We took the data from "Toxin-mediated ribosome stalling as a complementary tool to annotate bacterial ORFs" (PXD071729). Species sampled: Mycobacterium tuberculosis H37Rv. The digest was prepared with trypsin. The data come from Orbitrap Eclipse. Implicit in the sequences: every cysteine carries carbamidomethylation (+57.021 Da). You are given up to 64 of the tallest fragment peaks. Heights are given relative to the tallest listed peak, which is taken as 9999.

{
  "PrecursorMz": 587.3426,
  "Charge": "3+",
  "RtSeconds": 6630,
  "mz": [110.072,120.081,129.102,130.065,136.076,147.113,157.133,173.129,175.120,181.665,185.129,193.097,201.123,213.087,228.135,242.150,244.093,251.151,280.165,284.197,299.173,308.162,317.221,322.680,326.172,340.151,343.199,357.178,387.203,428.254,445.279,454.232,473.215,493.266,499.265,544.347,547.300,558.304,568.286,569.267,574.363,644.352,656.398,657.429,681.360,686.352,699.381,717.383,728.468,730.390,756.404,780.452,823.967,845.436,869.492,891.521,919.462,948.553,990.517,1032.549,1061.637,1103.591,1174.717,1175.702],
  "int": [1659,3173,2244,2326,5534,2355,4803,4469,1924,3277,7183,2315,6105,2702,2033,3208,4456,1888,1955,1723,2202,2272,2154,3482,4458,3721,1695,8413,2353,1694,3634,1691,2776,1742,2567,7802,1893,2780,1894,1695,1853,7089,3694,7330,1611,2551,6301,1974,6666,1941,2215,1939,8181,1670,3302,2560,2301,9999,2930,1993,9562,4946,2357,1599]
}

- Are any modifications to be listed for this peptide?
  No, nothing to report.

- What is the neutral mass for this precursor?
  First m/z − 1.00728, then × 3: 1759.006 Da.

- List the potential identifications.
  ISFTHLLGYALVQAVK (prob. 0.99)

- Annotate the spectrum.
  110.072 [immonium H], 120.081 [immonium F], 129.102 [y1-H2O], 136.076 [immonium Y], 147.113 [y1], 157.133 [internal AL-CO], 173.129 [a2], 185.129 [internal AL], 201.123 [b2], 228.135 [internal VQ], 251.151 [internal HL], 284.197 [internal LLG], 299.173 [internal VQA], 317.221 [y3], 428.254 [y4-NH3], 445.279 [y4], 473.215 [internal SFTH], 499.265 [internal FTHL], 544.347 [y5], 568.286 [b5-H2O], 656.398 [y12(2+)], 657.429 [y6], 699.381 [b6], 728.468 [y7], 780.452 [y14(2+)], 823.967 [y15(2+)], 869.492 [b8], 891.521 [y8], 948.553 [y9], 1032.549 [b9], 1061.637 [y10], 1103.591 [b10], 1174.717 [y11]

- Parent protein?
  Multifunctional 2-oxoglutarate metabolism enzyme (kgd, P9WIS5), residues 157 to 172.

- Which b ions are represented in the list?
  b2, b6, b8, b9 and b10.

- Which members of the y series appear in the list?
  y1, y3, y4, y5, y6, y7, y8, y9, y10, y11, y12, y14 and y15.

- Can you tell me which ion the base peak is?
  m/z 948.553 corresponds to y9, i.e. the last 9 residues (GYALVQAVK), charge 1+.